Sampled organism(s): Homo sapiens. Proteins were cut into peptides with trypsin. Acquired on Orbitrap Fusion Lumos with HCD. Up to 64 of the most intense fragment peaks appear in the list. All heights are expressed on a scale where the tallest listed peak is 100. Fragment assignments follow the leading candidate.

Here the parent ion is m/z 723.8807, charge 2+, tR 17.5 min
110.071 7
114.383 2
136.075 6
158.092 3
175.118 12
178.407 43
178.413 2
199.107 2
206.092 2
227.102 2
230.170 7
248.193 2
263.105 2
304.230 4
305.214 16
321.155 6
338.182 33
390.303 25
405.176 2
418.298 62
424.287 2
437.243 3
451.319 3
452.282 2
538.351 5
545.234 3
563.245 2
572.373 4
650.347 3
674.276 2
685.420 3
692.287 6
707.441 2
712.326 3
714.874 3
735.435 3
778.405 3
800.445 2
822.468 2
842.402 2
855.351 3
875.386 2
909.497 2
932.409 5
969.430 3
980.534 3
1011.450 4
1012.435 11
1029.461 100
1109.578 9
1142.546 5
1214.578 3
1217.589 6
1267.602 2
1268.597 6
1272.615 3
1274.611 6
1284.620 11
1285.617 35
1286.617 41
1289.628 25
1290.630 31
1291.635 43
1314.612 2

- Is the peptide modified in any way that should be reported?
  Yes, specifically a TMTpro tag on the N-terminus.

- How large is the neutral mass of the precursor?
  1445.747 Da = 2 × (m/z − 1.00728).

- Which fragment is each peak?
  175.118 is y1 | 338.182 is y2 | 712.326 is y6 | 875.386 is y7 | 932.409 is y8 | 1029.461 is y9 | 418.298 is b1 | 572.373 is b3 | 735.435 is b4 | 822.468 is b5 | 909.497 is b6 | 980.534 is b7 | 1109.578 is b8 | 158.092 is y1-NH3 | 321.155 is y2-NH3 | 1011.450 is y9-H2O | 1012.435 is y9-NH3 | 390.303 is a1 | 707.441 is a4 | 714.874 is precursor-H2O++ | 405.176 is internal PGYS | 563.245 is internal PGYSSA | 136.075 is imm(Y) | 305.214 is tag ion

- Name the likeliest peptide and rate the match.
  (tmtpro)-LPGYSSAEYR
Conf.: 99%

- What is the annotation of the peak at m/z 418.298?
  The ion at m/z 418.298 is b1, corresponding to the first residue (L), charge 1+.

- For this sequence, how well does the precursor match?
  We calculate m/z 723.8810, so the error is -0.5 ppm.

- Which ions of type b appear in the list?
  b1, b3, b4, b5, b6, b7 and b8.

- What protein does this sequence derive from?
  Son of sevenless homolog 2 (SOS2, Q07890), residues 478 to 487.